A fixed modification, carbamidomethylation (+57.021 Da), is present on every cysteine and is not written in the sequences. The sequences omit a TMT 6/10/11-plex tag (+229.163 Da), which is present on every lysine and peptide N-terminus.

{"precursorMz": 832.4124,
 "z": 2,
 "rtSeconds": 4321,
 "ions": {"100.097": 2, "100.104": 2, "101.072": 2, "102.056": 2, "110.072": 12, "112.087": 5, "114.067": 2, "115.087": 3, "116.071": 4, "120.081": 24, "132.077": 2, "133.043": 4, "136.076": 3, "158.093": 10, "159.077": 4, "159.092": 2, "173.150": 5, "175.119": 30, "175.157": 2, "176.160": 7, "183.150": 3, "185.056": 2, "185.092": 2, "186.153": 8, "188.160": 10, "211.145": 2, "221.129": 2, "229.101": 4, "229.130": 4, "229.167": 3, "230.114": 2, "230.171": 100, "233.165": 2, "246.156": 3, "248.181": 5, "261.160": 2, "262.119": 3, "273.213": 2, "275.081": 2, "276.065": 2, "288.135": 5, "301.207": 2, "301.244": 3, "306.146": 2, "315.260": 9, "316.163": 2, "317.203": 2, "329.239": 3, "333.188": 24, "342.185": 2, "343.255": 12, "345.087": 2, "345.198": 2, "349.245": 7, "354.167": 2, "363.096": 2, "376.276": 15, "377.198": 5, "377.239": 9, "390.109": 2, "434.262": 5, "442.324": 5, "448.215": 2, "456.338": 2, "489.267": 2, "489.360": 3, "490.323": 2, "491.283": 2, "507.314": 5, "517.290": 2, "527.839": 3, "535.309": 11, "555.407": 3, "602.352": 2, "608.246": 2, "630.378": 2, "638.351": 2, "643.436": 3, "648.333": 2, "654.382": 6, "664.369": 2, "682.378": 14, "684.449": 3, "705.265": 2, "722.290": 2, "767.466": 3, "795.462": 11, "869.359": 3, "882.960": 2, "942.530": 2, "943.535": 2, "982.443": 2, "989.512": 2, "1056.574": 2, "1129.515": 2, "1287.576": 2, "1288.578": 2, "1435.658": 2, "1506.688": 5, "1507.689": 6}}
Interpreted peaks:
y1 +R: 175.12
y2 +A: 246.16
y3 +S: 333.19
y4 +D: 448.22
y5 +C: 608.25
y6 +N: 722.29
y7 +F: 869.36
y8 +L: 982.44
y9 +F: 1129.52
y11 +GT: 1287.58
b1 +F: 377.24
b2 +G: 434.26
b3 +T: 535.31
b4 +F: 682.38
b5 +L: 795.46
b6 +F: 942.53
b7 +N: 1056.57
y1-17: 158.09
y2-17: 229.13
y3-17: 316.16
y6-17: 705.27
b4-18: 664.37
a1: 349.25
a3: 507.31
a4: 654.38
a5: 767.47
internal-GTF-18: 288.14
internal-GTF: 306.15
internal-CDS-18: 345.09
internal-CDS: 363.10
internal-NCD: 390.11
imm. R-17: 112.09
imm. F: 120.08
imm. C(cam): 133.04
tag ion: 230.17
b6 13C: 943.54
y11 13C: 1288.58
Candidates:
1. FGTFLFNCDSAR (0.99)
Modifications: only the fixed ones; Theoretical neutral mass: 1662.8027 Da; Share of listed intensity explained: 60%; Bonds covered: 11 of 11; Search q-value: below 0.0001; Organism: Mus musculus; Stretches of unproven order: none

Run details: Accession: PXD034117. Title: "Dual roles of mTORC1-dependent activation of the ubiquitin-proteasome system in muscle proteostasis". Species of origin: Mus musculus. Sample details: material: skeletal muscle. Proteins were proteolysed with trypsin. Mass spectrometer: Q Exactive HF.